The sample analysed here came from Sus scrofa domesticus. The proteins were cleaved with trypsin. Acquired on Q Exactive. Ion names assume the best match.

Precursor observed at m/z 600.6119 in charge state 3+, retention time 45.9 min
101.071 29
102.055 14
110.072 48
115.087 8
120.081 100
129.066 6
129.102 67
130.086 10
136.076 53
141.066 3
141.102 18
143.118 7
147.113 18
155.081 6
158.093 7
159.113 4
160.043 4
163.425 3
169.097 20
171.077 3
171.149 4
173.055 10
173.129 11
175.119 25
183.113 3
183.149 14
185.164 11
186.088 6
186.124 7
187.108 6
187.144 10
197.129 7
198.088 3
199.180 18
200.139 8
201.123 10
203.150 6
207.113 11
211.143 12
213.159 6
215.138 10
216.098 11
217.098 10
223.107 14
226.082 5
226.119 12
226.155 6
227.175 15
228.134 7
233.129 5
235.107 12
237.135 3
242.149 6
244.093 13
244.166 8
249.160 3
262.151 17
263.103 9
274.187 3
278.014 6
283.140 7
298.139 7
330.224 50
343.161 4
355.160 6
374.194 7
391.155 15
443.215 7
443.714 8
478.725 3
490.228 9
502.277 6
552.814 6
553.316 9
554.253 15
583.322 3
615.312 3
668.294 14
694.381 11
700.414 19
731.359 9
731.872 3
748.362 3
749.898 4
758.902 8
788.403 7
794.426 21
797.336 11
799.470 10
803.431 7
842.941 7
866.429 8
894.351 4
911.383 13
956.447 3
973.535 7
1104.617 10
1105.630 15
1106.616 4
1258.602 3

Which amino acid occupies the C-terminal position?
Arginine [R].

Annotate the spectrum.
175.119 y1 +R, 262.151 y2 +S, 554.253 y4 +YE, 668.294 y5 +N, 797.336 y6 +E, 911.383 y7 +N, 263.103 b2 +FD, 391.155 b3 +Q, 490.228 b4 +V, 158.093 y1-17, 894.351 y7-17, 235.107 a2, 343.161 internal-DQV, 101.071 Imm-Q, 102.055 Imm-E, 120.081 Imm-F, 136.076 Imm-Y

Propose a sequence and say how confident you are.
#1 FDQVITNANENYESR	99%

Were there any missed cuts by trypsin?
No, none.

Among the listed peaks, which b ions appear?
b2, b3 and b4.

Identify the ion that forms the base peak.
The annotation at m/z 120.081 is Imm-F, which stands for the immonium ion of phenylalanine.